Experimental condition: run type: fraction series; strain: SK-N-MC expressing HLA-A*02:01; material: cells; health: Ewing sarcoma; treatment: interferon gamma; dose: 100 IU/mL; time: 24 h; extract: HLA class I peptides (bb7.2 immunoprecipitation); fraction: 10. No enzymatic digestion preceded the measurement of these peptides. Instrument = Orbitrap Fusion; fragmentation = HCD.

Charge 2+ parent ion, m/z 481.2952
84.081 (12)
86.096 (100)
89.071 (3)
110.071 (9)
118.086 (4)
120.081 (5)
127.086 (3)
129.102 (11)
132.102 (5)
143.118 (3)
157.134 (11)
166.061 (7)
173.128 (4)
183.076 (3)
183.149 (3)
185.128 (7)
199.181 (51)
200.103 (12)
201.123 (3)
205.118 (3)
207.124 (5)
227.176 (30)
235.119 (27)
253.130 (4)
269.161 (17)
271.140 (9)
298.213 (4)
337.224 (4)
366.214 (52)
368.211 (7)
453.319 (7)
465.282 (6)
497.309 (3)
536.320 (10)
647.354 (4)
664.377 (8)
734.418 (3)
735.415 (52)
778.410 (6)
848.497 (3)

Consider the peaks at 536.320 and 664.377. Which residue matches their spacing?
Peak-to-peak difference 128.057; matches glutamine (Q), residue mass 128.059.

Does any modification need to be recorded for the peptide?
No modifications to list.

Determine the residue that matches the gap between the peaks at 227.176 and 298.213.
The residue mass of alanine (A) is 71.037, which matches the gap of 71.037.

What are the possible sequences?
IIAQAVPHI (very high, 99%)

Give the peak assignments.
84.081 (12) [none]
86.096 (100) [imm. L/I]
89.071 (3) [none]
110.071 (9) [imm. H]
118.086 (4) [none]
120.081 (5) [none]
127.086 (3) [none]
129.102 (11) [none]
132.102 (5) [y1]
143.118 (3) [none]
157.134 (11) [internal IA-CO]
166.061 (7) [none]
173.128 (4) [none]
183.076 (3) [none]
183.149 (3) [none]
185.128 (7) [internal IA]
199.181 (51) [a2]
200.103 (12) [internal AQ]
201.123 (3) [none]
205.118 (3) [none]
207.124 (5) [internal PH-CO]
227.176 (30) [b2]
235.119 (27) [internal PH]
253.130 (4) [none]
269.161 (17) [y2]
271.140 (9) [internal AQA]
298.213 (4) [b3]
337.224 (4) [none]
366.214 (52) [y3]
368.211 (7) [y7++]
453.319 (7) [none]
465.282 (6) [y4]
497.309 (3) [b5]
536.320 (10) [y5]
647.354 (4) [y6-NH3]
664.377 (8) [y6]
734.418 (3) [none]
735.415 (52) [y7]
778.410 (6) [none]
848.497 (3) [y8]

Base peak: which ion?
Ion: imm. L/I. m/z: 86.096. Corresponds to the immonium ion of leucine or isoleucine.

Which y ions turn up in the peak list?
y1, y2, y3, y4, y5, y6, y7 and y8.

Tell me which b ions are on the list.
b2, b3 and b5.